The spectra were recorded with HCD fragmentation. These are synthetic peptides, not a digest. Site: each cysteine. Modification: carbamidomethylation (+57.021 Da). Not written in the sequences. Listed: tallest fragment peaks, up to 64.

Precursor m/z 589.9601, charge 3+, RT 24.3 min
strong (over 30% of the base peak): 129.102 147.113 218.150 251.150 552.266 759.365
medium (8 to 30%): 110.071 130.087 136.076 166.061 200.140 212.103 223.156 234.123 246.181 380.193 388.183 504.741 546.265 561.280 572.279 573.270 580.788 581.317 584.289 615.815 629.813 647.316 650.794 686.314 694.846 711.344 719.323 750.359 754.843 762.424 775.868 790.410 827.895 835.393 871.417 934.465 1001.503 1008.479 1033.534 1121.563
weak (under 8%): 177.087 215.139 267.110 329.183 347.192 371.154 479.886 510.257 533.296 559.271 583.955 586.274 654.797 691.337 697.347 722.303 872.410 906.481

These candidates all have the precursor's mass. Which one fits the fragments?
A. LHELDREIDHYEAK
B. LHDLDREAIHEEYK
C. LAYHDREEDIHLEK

Answer A: LHELDREIDHYEAK. Matched b and y ions per candidate: 16 for A, 4 for B and 2 for C.

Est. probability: 0.95
Matched peaks:
m/z 147.113: y1
m/z 218.150: y2
m/z 347.192: y3
m/z 510.257: y4
m/z 647.316: y5
m/z 580.788: y9 2+
m/z 694.846: y11 2+
m/z 759.365: y12 2+
m/z 827.895: y13 2+
m/z 552.266: y13 3+
m/z 251.150: b2
m/z 380.193: b3
m/z 1121.563: b9
m/z 561.280: b9 2+
m/z 629.813: b10 2+
m/z 711.344: b11 2+
m/z 775.868: b12 2+
m/z 129.102: y1-H2O
m/z 130.087: y1-NH3
m/z 200.140: y2-H2O
m/z 329.183: y3-H2O
m/z 572.279: y9-NH3 2+
m/z 750.359: y12-H2O 2+
m/z 223.156: a2
m/z 583.955: prec-H2O 3+
m/z 584.289: prec-NH3 3+
m/z 267.110: internal HE
m/z 110.071: immonium H
m/z 136.076: immonium Y